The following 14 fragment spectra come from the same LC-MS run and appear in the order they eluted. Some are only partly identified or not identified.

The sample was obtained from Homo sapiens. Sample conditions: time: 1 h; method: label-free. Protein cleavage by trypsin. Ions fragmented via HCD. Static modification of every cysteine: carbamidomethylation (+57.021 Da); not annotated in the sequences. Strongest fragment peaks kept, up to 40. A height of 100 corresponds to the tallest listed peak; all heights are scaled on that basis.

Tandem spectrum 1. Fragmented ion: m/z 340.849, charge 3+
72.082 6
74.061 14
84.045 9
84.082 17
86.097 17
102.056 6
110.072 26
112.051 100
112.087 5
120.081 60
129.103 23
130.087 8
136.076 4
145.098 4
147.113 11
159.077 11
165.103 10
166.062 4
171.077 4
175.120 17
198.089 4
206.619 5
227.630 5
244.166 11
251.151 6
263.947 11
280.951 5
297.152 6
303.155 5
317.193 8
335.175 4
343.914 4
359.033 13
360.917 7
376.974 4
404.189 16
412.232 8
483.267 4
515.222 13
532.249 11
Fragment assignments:
- 175.120: y1
- 317.193: y3
- 227.630: y4²⁺
- 335.175: y7²⁺
- 303.155: y9³⁺
- 251.151: b2
- 74.061: imm(T)
- 86.097: imm(L/I)
- 110.072: imm(H)
- 112.087: imm(R-NH3)
Peptide candidates: {"LHTGASHAAR": "70%"}

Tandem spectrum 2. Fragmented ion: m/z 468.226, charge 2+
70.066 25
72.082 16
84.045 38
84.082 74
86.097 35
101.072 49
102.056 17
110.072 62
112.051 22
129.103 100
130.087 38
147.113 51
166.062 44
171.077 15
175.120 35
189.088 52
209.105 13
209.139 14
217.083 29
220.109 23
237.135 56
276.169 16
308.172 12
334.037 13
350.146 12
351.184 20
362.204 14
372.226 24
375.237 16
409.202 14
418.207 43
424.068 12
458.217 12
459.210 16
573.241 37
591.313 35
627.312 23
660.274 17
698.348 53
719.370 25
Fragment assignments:
- 175.120: y1
- 276.169: y2
- 375.237: y3
- 591.313: y5
- 719.370: y6
- 217.083: b2
- 351.184: y6-H2O²⁺
- 189.088: a2
- 72.082: imm(V)
- 84.045: imm(E-H2O)
- 101.072: imm(Q)
- 102.056: imm(E)
Peptide candidates: {"SQ[Deamidated]QSEVTR": "90%"}
Theoretical neutral mass: 934.4356 Da
Bonds covered: 5 of 7
Source protein: SH3 domain-binding glutamic acid-rich-like protein 3 (SH3BGRL3, Q9H299)
Location: 19-26

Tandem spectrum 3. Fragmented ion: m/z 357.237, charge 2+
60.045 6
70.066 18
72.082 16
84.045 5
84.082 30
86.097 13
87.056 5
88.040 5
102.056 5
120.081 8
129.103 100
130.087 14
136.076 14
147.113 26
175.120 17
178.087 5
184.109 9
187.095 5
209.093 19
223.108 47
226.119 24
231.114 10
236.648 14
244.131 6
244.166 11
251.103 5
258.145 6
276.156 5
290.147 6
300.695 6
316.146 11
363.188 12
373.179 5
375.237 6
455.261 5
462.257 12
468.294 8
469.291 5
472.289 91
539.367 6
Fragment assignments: no assignments
Peptide candidates: no reliable match

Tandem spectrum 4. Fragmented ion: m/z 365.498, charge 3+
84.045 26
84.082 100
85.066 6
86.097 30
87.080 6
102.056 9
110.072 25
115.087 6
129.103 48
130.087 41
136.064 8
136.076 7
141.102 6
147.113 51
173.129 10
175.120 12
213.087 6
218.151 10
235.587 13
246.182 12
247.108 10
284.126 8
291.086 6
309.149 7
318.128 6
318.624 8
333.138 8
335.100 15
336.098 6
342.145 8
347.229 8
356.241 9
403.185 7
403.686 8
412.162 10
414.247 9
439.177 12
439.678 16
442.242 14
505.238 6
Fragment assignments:
- 147.113: y1
- 218.151: y2
- 333.138: b6²⁺
- 439.177: b8²⁺
- 129.103: y1-H2O
- 130.087: y1-NH3
- 284.126: int(APD)
- 84.082: imm(K-NH3)
Peptide candidates: {"VRGEVAPDAK plus an iron(III) ion in place of three protons (+52.911 Da), site not determined": "35%"}

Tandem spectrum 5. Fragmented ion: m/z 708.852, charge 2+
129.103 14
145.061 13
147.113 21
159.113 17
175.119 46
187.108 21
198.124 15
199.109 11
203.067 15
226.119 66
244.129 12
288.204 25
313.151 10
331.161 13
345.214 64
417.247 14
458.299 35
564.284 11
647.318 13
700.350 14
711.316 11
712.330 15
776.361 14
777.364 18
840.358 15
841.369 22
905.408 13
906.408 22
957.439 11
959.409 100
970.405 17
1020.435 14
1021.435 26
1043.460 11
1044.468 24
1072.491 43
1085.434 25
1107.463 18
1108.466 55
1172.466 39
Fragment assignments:
- 147.113: y1
- 345.214: y3
- 458.299: y4
- 959.409: b9
- 1072.491: b10
- 129.103: y1-H2O
Peptide candidates: {"RSAEEEAADLPTK": "70%"}

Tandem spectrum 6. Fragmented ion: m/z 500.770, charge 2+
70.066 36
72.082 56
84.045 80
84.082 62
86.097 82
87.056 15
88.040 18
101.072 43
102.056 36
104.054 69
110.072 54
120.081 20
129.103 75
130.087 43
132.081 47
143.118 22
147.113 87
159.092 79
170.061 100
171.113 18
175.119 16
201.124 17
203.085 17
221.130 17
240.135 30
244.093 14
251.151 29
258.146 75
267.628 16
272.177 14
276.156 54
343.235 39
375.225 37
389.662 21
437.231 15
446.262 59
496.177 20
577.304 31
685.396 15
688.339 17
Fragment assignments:
- 147.113: y1
- 343.235: y3
- 685.396: y6
- 129.103: y1-H2O
- 130.087: y1-NH3
- 70.066: imm(P)
- 72.082: imm(V)
- 84.045: imm(E-H2O)
- 84.082: imm(K-NH3)
- 86.097: imm(L/I)
- 87.056: imm(N)
- 88.040: imm(D)
- 102.056: imm(E)
Peptide candidates: {"SDLNEVPVK": "60%"}

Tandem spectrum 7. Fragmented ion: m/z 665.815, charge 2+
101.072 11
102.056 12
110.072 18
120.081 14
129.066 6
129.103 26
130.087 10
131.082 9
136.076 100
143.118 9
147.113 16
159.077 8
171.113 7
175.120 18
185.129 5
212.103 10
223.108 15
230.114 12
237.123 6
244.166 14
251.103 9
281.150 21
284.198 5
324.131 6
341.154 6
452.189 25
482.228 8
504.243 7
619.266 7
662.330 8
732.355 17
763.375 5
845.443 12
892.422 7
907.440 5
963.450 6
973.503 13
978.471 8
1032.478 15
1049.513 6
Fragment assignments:
- 281.150: y2
- 324.131: b3
- 452.189: b4
- 662.330: b6
- 763.375: b7
- 892.422: b8
- 963.450: b9
- 482.228: b9²⁺
- 1032.478: b10-H2O
- 159.077: a2
- 223.108: int(SY-CO)
- 251.103: int(SY)
- 101.072: imm(Q)
- 102.056: imm(E)
- 110.072: imm(H)
- 136.076: imm(Y)
Peptide candidates: {"ADHQPLTEASYV": "99%"}
Theoretical neutral mass: 1329.6201 Da
Bonds covered: 7 of 11

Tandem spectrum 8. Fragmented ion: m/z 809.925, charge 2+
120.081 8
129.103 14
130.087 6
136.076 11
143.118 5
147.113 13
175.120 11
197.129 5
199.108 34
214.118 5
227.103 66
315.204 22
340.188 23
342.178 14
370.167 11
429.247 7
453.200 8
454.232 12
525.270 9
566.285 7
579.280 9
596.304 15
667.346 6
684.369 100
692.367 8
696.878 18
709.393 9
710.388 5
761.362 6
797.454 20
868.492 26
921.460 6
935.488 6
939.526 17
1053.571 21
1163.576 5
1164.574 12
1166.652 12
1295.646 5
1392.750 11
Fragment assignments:
- 147.113: y1
- 315.204: y3
- 429.247: y4
- 684.369: y7
- 797.454: y8
- 868.492: y9
- 939.526: y10
- 1053.571: y11
- 1166.652: y12
- 1392.750: y14
- 696.878: y14²⁺
- 227.103: b2
- 453.200: b4
- 566.285: b5
- 935.488: b9
- 129.103: y1-H2O
- 130.087: y1-NH3
- 667.346: y7-NH3
- 199.108: a2
- 340.188: int(PEL)
- 454.232: int(PELN)
- 525.270: int(PELNA)
- 596.304: int(PELNAA)
Peptide candidates: {"PEPELNAAIPSANPAK": "99%"}
Theoretical neutral mass: 1617.8362 Da
Bonds covered: 10 of 15
Source protein: Programmed cell death 6-interacting protein (PDCD6IP, Q8WUM4)
Location: 526-541

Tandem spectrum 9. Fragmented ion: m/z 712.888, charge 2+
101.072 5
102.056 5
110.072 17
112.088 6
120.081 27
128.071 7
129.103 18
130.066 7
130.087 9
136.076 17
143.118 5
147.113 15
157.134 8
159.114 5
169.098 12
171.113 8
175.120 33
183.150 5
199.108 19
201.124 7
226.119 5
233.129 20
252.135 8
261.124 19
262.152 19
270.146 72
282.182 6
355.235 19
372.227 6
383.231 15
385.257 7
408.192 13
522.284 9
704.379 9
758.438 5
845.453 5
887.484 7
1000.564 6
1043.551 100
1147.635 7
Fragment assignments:
- 175.120: y1
- 385.257: y3
- 261.124: b2
- 408.192: b3
- 758.438: y6-NH3
- 887.484: y7-NH3
- 1000.564: y8-NH3
- 1147.635: y9-NH3
- 233.129: a2
- 704.379: parent-NH3²⁺
- 102.056: imm(E)
- 112.088: imm(R-NH3)
- 120.081: imm(F)
- 136.076: imm(Y)
Peptide candidates: {"PYFLEAYRPIR": "65%"}

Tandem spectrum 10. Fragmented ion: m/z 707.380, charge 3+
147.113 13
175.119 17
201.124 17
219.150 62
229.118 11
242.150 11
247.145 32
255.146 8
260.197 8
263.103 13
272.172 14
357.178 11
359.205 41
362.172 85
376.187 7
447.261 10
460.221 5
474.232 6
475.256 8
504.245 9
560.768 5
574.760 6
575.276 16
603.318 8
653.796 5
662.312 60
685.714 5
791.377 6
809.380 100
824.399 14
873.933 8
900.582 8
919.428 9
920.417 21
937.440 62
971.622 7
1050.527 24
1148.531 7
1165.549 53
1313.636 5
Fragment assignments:
- 147.113: y1
- 260.197: y2
- 900.582: y8
- 971.622: y9
- 603.318: y17³⁺
- 1148.531: b11
- 574.760: b11²⁺
- 653.796: b13²⁺
- 824.399: b16²⁺
- 873.933: b17²⁺
- 685.714: parent-CH4SO³⁺
Peptide candidates: {"TPLHM[Oxidation]AASEGHASIVEVLLK as its M+1 isotope": "90%"}
Theoretical neutral mass: 2118.1143 Da
Bonds covered: 8 of 19
Source protein: GA-binding protein subunit beta-1 (GABPB1, Q06547)
Location: 73-92

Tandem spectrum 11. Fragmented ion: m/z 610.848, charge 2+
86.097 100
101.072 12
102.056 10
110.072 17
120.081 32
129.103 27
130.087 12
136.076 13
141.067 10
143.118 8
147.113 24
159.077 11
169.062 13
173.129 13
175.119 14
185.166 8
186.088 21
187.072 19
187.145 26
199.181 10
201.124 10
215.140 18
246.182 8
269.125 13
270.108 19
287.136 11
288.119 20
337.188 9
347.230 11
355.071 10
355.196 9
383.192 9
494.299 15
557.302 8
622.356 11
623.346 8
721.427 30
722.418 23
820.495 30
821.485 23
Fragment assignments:
- 147.113: y1
- 246.182: y2
- 347.230: y3
- 494.299: y4
- 622.356: y5
- 721.427: y6
- 820.495: y7
- 187.072: b2
- 288.119: b3
- 129.103: y1-H2O
- 130.087: y1-NH3
- 169.062: b2-H2O
- 270.108: b3-H2O
- 383.192: b4-H2O
- 159.077: a2
- 173.129: int(TV-CO)
- 187.145: int(TL-CO)
- 201.124: int(TV)
- 215.140: int(TL)
- 86.097: imm(L/I)
- 101.072: imm(Q)
- 120.081: imm(F)
Peptide candidates: {"GQ[Deamidated]TLVVQFTVK": "65%", "GQTLVVQ[Deamidated]FTVK": "10%"}
The site of the modification is ambiguous.

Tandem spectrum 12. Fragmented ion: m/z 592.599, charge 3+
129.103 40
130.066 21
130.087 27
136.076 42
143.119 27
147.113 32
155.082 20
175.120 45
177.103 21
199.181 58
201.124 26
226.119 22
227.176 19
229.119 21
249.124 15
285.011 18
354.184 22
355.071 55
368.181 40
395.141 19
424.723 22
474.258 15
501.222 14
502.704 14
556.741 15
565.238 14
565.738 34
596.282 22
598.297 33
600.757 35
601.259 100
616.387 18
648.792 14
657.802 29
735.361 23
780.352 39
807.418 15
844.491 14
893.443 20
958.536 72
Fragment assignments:
- 598.297: b6
- 735.361: b7
- 368.181: b7²⁺
- 424.723: b8²⁺
- 474.258: b9²⁺
- 565.238: b10²⁺
- 600.757: b11²⁺
- 648.792: b12-NH3²⁺
Peptide candidates: {"DRPSAAHIVEALETDV + an iron(III) ion in place of three protons (+52.911 Da) (site open)": "40%"}

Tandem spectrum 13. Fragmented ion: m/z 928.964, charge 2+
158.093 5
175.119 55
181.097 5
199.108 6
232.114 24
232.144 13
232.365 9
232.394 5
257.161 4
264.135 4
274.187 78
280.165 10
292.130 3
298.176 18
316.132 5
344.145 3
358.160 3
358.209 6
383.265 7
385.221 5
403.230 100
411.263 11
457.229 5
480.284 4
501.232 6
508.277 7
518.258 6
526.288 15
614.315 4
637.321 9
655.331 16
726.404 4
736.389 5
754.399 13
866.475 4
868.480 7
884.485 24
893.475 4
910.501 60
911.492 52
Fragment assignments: no assignments
Peptide candidates: none found

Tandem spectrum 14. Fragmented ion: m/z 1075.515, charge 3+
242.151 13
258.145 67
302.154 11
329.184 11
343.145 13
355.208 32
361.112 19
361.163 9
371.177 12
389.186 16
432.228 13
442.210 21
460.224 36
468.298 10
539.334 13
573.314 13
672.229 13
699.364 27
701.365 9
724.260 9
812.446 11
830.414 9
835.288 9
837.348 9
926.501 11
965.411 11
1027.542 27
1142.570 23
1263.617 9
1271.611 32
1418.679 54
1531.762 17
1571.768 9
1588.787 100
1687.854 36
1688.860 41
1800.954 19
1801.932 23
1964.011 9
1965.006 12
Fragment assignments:
- 355.208: y3
- 468.298: y4
- 539.334: y5
- 699.364: y6
- 812.446: y7
- 926.501: y8
- 1027.542: y9
- 1142.570: y10
- 1271.611: y11
- 1418.679: y12
- 1531.762: y13
- 1588.787: y14
- 1687.854: y15
- 1800.954: y16
- 1964.011: y17
- 258.145: b3
- 389.186: b4
- 460.224: b5
- 573.314: b6
- 701.365: b7
- 830.414: b8
- 1571.768: y14-NH3
- 371.177: b4-H2O
- 442.210: b5-H2O
- 432.228: a5
- 242.151: int(LQ)
- 302.154: int(AVM)
- 329.184: int(TNL)
- 1688.860: y15 M+1
- 1965.006: y17 M+1
Peptide candidates: {"SAVMALQEACEAYLVGLFEDTNLCAIHAK": "99%"}
Theoretical neutral mass: 3223.5352 Da
Bonds covered: 21 of 28
Source protein: Histone H3.1 (H3C1, P68431)
Location: 88-116